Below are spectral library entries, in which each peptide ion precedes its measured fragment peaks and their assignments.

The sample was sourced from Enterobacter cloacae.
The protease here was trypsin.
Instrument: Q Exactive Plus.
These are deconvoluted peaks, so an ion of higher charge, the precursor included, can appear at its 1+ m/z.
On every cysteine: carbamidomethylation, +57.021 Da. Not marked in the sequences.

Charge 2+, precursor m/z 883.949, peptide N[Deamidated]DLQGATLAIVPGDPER
(127.087 3%)
(129.103 3%)
(136.076 5%)
(175.119 10%) "y1"
(185.165 3%) "IV-CO internal"
(213.160 3%) "IV internal"
(228.135 2%)
(231.062 6%) "b2"
(239.114 2%)
(242.150 8%) "LQ internal"
(257.125 2%) "QGA internal"
(299.173 2%) "LQG internal"
(316.151 4%) "a3"
(344.146 7%) "b3"
(357.175 2%) "DLQ internal"
(361.102 2%)
(361.173 3%)
(401.215 74%) "y3"
(436.222 3%)
(453.246 2%)
(470.152 4%)
(472.204 8%) "b4"
(498.219 2%)
(525.265 3%)
(529.226 3%) "b5"
(555.243 2%)
(573.261 3%) "y5"
(582.251 3%) "b6-H2O"
(583.236 3%) "b6-NH3"
(600.263 8%) "b6"
(633.315 3%)
(637.296 3%)
(653.287 5%) "y6-NH3"
(665.287 2%)
(666.275 3%)
(670.317 100%) "y6"
(683.298 14%) "b7-H2O"
(701.313 6%) "b7"
(752.368 2%)
(765.365 4%)
(769.385 47%) "y7"
(779.358 2%)
(796.383 15%) "b8-H2O"
(814.395 6%) "b8"
(850.410 2%)
(861.447 2%)
(867.421 14%) "b9-H2O"
(912.433 2%)
(953.508 56%) "y9"
(956.444 2%)
(969.501 2%)
(980.502 5%) "b10-H2O"
(998.519 3%) "b10"
(1027.486 2%)
(1056.484 2%)
(1066.591 31%) "y10"
(1069.521 3%)
(1167.640 40%) "y11"
(1227.547 3%)
(1238.674 10%) "y12"
(1284.575 5%)
(1295.697 43%) "y13"
(1322.613 3%)
(1423.760 3%) "y14"
Match probability: 99%

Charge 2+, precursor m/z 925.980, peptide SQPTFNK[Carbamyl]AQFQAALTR
(129.103 10%)
(136.076 33%)
(159.092 9%)
(169.098 10%)
(171.113 7%)
(175.119 23%) "y1"
(181.097 6%)
(199.108 7%)
(211.145 5%)
(216.098 23%) "b2"
(226.120 5%)
(270.146 7%)
(276.168 8%) "y2"
(279.098 19%)
(311.137 10%)
(317.066 27%)
(328.166 6%)
(348.120 21%)
(366.131 13%)
(389.252 6%) "y3"
(419.160 6%)
(452.226 6%)
(460.219 7%) "PTFN internal"
(460.290 8%) "y4"
(531.328 8%) "y5"
(566.267 13%)
(614.293 5%)
(659.388 8%) "y6"
(690.362 7%)
(738.381 7%)
(777.386 19%)
(806.456 24%) "y7"
(809.927 11%) "y14-NH3^2+"
(890.477 10%)
(894.469 10%)
(934.516 34%) "y8"
(1005.548 65%) "y9"
(1034.502 11%)
(1129.635 9%)
(1165.605 7%)
(1167.596 7%)
(1169.087 17%)
(1176.644 11%) "y10"
(1188.635 6%)
(1247.682 11%)
(1273.671 8%) "y11-NH3"
(1290.693 15%) "y11"
(1420.739 10%) "y12-NH3"
(1437.752 7%) "y12"
(1438.768 7%) "y12 13C"
(1465.732 8%)
(1466.737 11%)
(1505.797 6%)
(1575.839 20%)
(1592.859 100%)
(1618.847 6%) "y14-NH3"
(1635.868 62%) "y14"
(1807.939 27%)
(1832.923 10%)
(1850.936 65%) "parent"
(1952.986 30%)
(2169.063 25%)
(2239.098 9%)
(2323.180 5%)
Match probability: 90%